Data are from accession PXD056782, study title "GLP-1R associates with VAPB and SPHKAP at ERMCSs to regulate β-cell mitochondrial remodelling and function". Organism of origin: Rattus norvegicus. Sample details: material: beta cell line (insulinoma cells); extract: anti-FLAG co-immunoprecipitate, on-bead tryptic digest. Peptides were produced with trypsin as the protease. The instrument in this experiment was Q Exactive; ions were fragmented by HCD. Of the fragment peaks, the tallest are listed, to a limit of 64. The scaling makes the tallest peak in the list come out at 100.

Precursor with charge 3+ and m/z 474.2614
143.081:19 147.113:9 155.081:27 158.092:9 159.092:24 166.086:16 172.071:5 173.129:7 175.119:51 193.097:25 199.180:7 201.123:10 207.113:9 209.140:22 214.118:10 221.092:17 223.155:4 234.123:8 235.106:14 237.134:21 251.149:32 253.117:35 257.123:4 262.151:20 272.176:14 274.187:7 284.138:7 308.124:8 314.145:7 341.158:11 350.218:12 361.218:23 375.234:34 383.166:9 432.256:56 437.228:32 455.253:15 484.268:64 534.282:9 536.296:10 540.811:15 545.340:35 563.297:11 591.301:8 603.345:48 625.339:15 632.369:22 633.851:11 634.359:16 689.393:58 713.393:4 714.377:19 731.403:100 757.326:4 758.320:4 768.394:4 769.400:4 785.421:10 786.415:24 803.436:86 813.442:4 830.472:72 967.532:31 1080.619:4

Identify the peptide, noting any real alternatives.
#1 GPWLHVQEVTVR: secure

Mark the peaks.
155.081 b(2)
158.092 y(1)-NH3
159.092 Imm-W
173.129 internal VT-CO
175.119 y(1)
201.123 internal VT
209.140 internal HV-CO
223.155 internal LH-CO
237.134 internal HV
251.149 internal LH
274.187 y(2)
284.138 internal PW
341.158 b(3)
350.218 internal LHV
375.234 y(3)
437.228 internal WLH
455.253 y(11)^3+
484.268 y(8)^2+
534.282 internal PWLH
536.296 internal WLHV
540.811 y(9)^2+
591.301 b(5)
603.345 y(5)
625.339 y(10)-NH3^2+
633.851 y(10)^2+
713.393 y(6)-H2O
714.377 y(6)-NH3
731.403 y(6)
813.442 y(7)-NH3
830.472 y(7)
967.532 y(8)
1080.619 y(9)